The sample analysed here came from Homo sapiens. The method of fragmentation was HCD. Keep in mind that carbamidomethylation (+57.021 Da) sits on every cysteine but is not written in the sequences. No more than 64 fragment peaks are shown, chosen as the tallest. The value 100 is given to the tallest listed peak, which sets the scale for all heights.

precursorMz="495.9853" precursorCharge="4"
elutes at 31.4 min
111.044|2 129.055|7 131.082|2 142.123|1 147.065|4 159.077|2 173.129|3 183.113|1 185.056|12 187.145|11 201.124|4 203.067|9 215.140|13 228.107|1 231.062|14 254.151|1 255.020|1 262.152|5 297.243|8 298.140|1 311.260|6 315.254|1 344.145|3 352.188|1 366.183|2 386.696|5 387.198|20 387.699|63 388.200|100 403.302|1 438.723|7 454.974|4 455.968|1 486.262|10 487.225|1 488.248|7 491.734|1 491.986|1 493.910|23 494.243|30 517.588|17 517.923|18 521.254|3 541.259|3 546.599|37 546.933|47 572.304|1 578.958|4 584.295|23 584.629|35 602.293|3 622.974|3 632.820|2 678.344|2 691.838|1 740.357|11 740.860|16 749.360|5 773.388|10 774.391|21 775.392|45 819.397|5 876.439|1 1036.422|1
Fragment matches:
a2+	203.067
b2+	231.062
y2+	262.152
b3+	344.145
y4+	488.248
precursor-NH3++++	491.734
precursor-NH3++++ iso1	491.986
y13+++	493.910
y13+++ iso1	494.243
y14+++	517.588
y14+++ iso1	517.923
y15+++	546.599
y15+++ iso1	546.933
y16+++	584.295
y16+++ iso1	584.629
y5+	602.293
y12++	691.838
y13++	740.357
y13++ iso1	740.860
y6+	749.360
y15++	819.397
Peptide matches:
* DDLSAPGREPGHFNPESR (confidence 0.99)
PTMs: none
Calculated monoisotopic mass: 1979.9086 Da
Mass error: +1.8 ppm
Share of listed intensity explained: 44%
From protein: Leucine-rich repeat flightless-interacting protein 1 (LRRFIP1, Q32MZ4)
Protein positions: 772-789
Species: Homo sapiens